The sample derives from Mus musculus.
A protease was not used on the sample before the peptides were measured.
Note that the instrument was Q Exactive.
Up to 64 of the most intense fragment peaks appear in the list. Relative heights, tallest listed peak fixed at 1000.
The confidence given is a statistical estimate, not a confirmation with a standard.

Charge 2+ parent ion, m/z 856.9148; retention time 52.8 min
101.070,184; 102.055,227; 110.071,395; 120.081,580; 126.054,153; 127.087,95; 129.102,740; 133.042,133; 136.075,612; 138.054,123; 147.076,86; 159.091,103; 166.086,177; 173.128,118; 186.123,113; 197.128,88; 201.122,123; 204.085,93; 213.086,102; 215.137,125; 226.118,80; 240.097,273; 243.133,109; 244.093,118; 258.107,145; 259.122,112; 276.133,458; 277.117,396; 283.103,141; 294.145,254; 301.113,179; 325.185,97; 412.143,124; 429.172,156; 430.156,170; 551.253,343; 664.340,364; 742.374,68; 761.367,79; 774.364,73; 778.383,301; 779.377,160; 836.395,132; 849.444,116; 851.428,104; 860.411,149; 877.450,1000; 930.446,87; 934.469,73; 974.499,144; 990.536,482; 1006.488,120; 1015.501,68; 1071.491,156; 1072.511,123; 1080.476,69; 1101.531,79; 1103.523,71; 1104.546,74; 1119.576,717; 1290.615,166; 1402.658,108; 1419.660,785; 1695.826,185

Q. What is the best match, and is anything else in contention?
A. LGEHNINVLEGNEQF
P(correct): 0.99

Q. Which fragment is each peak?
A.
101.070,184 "Q immonium"; 102.055,227 "E immonium"; 110.071,395 "H immonium"; 120.081,580 "F immonium"; 126.054,153 "n/a"; 127.087,95 "n/a"; 129.102,740 "n/a"; 133.042,133 "n/a"; 136.075,612 "n/a"; 138.054,123 "n/a"; 147.076,86 "n/a"; 159.091,103 "n/a"; 166.086,177 "y1+"; 173.128,118 "n/a"; 186.123,113 "n/a"; 197.128,88 "n/a"; 201.122,123 "n/a"; 204.085,93 "n/a"; 213.086,102 "n/a"; 215.137,125 "internal LE-CO"; 226.118,80 "n/a"; 240.097,273 "internal EQ-H2O"; 243.133,109 "internal LE"; 244.093,118 "internal NE"; 258.107,145 "internal EQ"; 259.122,112 "n/a"; 276.133,458 "y2-H2O+"; 277.117,396 "y2-NH3+"; 283.103,141 "internal EGN-H2O"; 294.145,254 "y2+"; 301.113,179 "internal EGN"; 325.185,97 "n/a"; 412.143,124 "n/a"; 429.172,156 "internal GNEQ"; 430.156,170 "internal EGNE"; 551.253,343 "b5+"; 664.340,364 "b6+"; 742.374,68 "n/a"; 761.367,79 "n/a"; 774.364,73 "b14++"; 778.383,301 "b7+"; 779.377,160 "n/a"; 836.395,132 "n/a"; 849.444,116 "n/a"; 851.428,104 "n/a"; 860.411,149 "n/a"; 877.450,1000 "b8+"; 930.446,87 "n/a"; 934.469,73 "n/a"; 974.499,144 "n/a"; 990.536,482 "b9+"; 1006.488,120 "n/a"; 1015.501,68 "n/a"; 1071.491,156 "n/a"; 1072.511,123 "n/a"; 1080.476,69 "n/a"; 1101.531,79 "n/a"; 1103.523,71 "n/a"; 1104.546,74 "n/a"; 1119.576,717 "b10+"; 1290.615,166 "n/a"; 1402.658,108 "b13-NH3+"; 1419.660,785 "n/a"; 1695.826,185 "n/a"

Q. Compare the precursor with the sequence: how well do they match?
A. The theoretical m/z is 856.9156, which gives an error of -0.9 ppm.

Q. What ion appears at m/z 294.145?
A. The annotation at m/z 294.145 is y2+, which stands for the last 2 residues (QF), charge 1+.

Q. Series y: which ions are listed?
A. y1 and y2.